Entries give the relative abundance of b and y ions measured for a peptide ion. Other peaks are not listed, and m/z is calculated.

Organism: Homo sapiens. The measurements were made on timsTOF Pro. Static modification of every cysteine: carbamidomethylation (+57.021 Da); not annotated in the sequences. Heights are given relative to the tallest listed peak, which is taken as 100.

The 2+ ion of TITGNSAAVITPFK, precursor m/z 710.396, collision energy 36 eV
316.187 64 b3
373.208 65 b4
391.234 100 y3
492.282 45 y4
574.283 25 b6
605.366 72 y5
645.320 89 b7
704.434 45 y6
775.471 8 y7
815.426 33 b9
846.508 83 y8
928.510 57 b10
933.540 18 y9
1029.557 29 b11
1047.583 37 y10
1104.605 48 y11
1205.652 54 y12

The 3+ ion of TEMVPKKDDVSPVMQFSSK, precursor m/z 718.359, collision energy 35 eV
362.138 60 b3
462.236 100 y8 2+
468.245 42 y4
505.752 87 y9 2+
522.755 88 b9 2+
596.304 51 y5
727.344 39 y6
826.413 20 y7
846.935 50 y15 2+
896.469 60 y16 2+
923.466 53 y8
929.476 44 b8
1010.498 52 y9
1044.503 52 b9
1230.604 40 b11

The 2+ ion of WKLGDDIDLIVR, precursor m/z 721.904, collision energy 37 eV
315.182 48 b2
428.266 57 b3
500.355 46 y4
600.314 12 b5
615.382 64 y5
715.341 56 b6
728.466 54 y6
828.425 51 b7
843.493 15 y7
958.520 36 y8
1015.542 100 y9
1128.626 72 y10

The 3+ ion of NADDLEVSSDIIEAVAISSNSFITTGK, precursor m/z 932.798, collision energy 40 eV
305.182 67 y3
406.230 71 y4
416.141 100 b4
519.314 74 y5
529.225 58 b5
577.806 65 y11 2+
613.325 28 y12 2+
658.268 43 b6
662.859 79 y13 2+
666.382 48 y6
753.414 48 y7
757.336 44 b7
844.368 25 b8
867.457 75 y8
931.400 38 b9
933.496 33 y18 2+
954.489 30 y9
1041.521 57 y10
1046.427 34 b10
1154.605 59 y11
1159.511 30 b11
1225.642 30 y12
1395.748 37 y14
1401.638 18 b13

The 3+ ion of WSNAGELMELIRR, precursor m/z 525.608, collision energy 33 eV
409.239 100 y6 2+
465.781 89 y7 2+
557.388 72 y4
558.813 100 y9 2+
594.332 59 y10 2+
651.353 59 y11 2+
686.431 18 y5
694.869 89 y12 2+
930.555 29 y7

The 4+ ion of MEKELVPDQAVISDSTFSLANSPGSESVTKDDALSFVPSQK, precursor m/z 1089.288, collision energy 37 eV
459.256 18 y4
558.325 88 y5
571.282 100 b10 2+
730.380 62 b6
792.425 82 y7
976.546 11 y9
996.500 71 y19 2+
1040.016 80 y20 2+
1046.019 87 b19 2+
1070.519 8 b9
1097.037 55 y21 2+
1132.556 47 y22 2+
1138.559 61 b21 2+
1232.614 84 y24 2+
1306.148 56 y25 2+
1557.759 76 y30 2+

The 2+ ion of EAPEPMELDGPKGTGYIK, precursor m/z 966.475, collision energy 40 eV
638.351 100 y6
897.402 51 b8
920.520 98 y9
1148.631 96 y11
1294.598 53 b12
1505.767 22 y14

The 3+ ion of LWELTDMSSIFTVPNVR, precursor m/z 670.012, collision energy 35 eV
300.171 56 b2
429.213 58 b3
485.283 100 y4
542.297 89 b4
584.352 43 y5
643.345 44 b5
685.399 54 y6
758.372 38 b6
832.468 67 y7
889.412 47 b7
945.552 39 y8
1032.584 33 y9

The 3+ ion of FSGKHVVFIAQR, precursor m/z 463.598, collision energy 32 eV
279.145 47 b5 2+
374.215 72 y3
485.285 56 y8 2+
487.299 53 y4
549.333 54 y9 2+
621.359 40 y11 2+
634.367 100 y5
656.352 37 b6
733.436 38 y6
832.504 41 y7
902.488 6 b8
969.563 37 y8

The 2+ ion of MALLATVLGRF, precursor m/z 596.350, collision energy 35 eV
316.169 20 b3
322.187 13 y2
379.209 20 y3
429.253 14 b4
492.293 32 y4
591.361 20 y5
601.338 17 b6
692.409 62 y6
763.446 100 y7
876.530 49 y8
989.614 20 y9
1060.651 17 y10

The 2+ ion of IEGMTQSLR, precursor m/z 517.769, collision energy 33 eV
375.235 42 y3
503.294 100 y4
604.341 48 y5
735.382 51 y6
792.403 72 y7
921.446 77 y8

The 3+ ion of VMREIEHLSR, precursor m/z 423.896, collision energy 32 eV
375.235 100 y3
387.217 85 b3
512.294 43 y4
585.806 87 y9 2+
629.344 41 b5
641.337 67 y5
758.387 42 b6

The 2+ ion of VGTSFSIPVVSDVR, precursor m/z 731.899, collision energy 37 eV
258.145 33 b3
274.187 58 y2
575.315 28 y5
579.277 31 b6
692.361 37 b7
771.436 100 y7
789.414 27 b8
884.520 27 y8
888.483 40 b9
971.552 38 y9
1118.620 39 y10
1205.652 29 y11
1363.722 37 y13